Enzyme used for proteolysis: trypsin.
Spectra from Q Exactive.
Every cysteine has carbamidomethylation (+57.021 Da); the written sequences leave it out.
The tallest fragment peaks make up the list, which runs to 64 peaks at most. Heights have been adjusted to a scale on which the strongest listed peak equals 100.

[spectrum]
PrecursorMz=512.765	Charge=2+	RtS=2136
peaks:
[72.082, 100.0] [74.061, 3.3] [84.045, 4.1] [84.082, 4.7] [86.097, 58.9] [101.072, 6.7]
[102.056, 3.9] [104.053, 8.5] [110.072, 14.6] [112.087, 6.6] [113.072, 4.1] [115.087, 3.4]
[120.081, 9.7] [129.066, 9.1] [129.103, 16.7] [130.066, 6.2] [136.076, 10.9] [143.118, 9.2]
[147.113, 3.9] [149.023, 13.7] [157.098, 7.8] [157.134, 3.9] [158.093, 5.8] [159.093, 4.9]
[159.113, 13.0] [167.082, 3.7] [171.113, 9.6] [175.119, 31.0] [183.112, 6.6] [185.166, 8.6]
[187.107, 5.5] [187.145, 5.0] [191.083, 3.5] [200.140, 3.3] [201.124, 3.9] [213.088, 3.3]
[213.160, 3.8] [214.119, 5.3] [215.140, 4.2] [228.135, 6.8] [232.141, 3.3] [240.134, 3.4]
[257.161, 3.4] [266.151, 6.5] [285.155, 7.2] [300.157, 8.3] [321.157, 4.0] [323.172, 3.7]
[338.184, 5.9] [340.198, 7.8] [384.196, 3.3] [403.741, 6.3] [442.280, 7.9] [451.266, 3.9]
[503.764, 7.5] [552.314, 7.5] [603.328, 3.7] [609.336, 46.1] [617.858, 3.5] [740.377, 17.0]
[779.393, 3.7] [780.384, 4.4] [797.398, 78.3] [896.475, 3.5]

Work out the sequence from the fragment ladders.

Converting the precursor at m/z 512.765 (2+) to neutral mass gives 1023.515 Da.

y-ion series, C-terminus onward, starting at 19.018 (water plus a proton):
y1 175.119: +156.101 = R
y2 338.184: +163.065 = Y
y3 451.266: +113.082 = L/I
y4 552.314: +101.048 = T
y5 609.336: +57.022 = G
y6 740.377: +131.041 = M
y7 797.398: +57.021 = G
y8 896.475: +99.077 = V
The gap from the last y ion to the whole peptide (MH+) is 128.05, which corresponds to perhaps Q, or A + G (order unknown)

For the b series, read from the N-terminus and start from a proton (1.007):
b? 129.066: +128.059 = perhaps Q, or A + G (order unknown)
b? 228.135: +99.069 = V
b? 285.155: +57.020 = G

The steps fix <gap 128.059>VGMGTLYR, where a mass stands for residues that they leave open. Each L may be isoleucine.

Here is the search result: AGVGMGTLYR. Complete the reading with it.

- AG: calculated 128.059, observed 128.059
The whole peptide comes to 1023.517 Da, against 1023.515 measured.

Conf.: 0.99
Assignments:
72.082  imm. V
797.398  y7
86.097  imm. L/I
609.336  y5
175.119  y1
740.377  y6
129.103  internal GV-CO
136.076  imm. Y
129.066  b2
104.053  imm. M
157.098  internal GV
503.764  p-H2O(2+)
552.314  y4
285.155  b4
228.135  b3
101.072  a2
112.087  imm. R-NH3
338.184  y2
158.093  y1-NH3
214.119  internal GVG
187.145  internal TL-CO
215.140  internal TL
321.157  y2-NH3
451.266  y3
779.393  y7-H2O
896.475  y8
257.161  a4
200.140  a3
74.061  imm. T